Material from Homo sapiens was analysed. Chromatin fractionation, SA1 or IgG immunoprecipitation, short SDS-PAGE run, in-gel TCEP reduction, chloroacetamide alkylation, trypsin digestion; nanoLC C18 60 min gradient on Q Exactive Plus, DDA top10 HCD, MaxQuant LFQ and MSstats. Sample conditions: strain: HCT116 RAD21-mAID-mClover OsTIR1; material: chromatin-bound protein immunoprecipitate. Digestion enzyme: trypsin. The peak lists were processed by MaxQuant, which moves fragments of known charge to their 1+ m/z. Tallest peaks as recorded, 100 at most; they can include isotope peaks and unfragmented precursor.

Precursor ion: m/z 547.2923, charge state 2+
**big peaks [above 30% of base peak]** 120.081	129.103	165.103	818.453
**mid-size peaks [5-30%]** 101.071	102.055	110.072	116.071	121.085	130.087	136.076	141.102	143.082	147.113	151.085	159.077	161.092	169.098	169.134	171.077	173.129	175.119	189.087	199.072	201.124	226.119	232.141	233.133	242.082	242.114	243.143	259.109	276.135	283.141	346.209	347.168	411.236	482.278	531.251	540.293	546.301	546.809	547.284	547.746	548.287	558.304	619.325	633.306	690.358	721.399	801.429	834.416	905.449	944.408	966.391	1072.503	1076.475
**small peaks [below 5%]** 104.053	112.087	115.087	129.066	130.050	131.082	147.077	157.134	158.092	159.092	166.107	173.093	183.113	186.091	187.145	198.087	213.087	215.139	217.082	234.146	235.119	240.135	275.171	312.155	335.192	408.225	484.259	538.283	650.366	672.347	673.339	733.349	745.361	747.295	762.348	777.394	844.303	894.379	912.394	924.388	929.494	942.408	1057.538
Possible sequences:
1. FQPANKFNK (0.99)
PTMs: none | Chemical formula: C51H76N14O13 | Calculated mass: 1092.5716 Da | Precursor mass error: -1.4 ppm | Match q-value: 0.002 | Protein match: Pumilio homolog 3 (PUM3, Q15397) | Position in protein: 82-90 | Neutral mass: 1092.570 Da
Matched peaks: Imm-Q (101.071), Imm-F (120.081), Imm-F M+1 (121.085), y1-H2O (129.103), y1-NH3 (130.087), y1 (147.113), b2-NH3 (259.109), b2 (276.135), internal PAN (283.141), y3 (408.225), internal PANK (411.236), prec-H2O++ (538.283), internal PANKF (558.304), y5 (650.366), internal PANKFN (672.347), y6 (721.399), y7-NH3 (801.429), y7 (818.453), y8-NH3 (929.494)